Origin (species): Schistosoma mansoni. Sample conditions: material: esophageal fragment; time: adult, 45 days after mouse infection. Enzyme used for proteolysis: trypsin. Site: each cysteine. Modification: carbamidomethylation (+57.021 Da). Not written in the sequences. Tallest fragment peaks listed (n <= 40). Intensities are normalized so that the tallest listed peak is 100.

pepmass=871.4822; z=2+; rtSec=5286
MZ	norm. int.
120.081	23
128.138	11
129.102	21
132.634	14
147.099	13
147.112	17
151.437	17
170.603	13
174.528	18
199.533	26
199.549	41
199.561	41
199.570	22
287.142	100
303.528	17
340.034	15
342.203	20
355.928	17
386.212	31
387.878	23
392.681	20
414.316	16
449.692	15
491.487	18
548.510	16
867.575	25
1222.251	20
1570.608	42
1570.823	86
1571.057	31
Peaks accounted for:
| m/z | ion |
|---|---|
| 147.112 | y1 +K |
| 867.575 | y8 |
| 287.142 | b2 +(ac)-ML |
| 386.212 | b3 +V |
| 129.102 | y1-H2O |
| 342.203 | internal LVE |
Candidates:
1. (ac)-MLVEVTCPVNIALLK - good, 90%
Mods: acetylation on the N-terminus
Molecular formula: C78H136N18O22S2
Explained intensity: 27%
Bond coverage: 4 of 14
Neutral mass: 1740.950 Da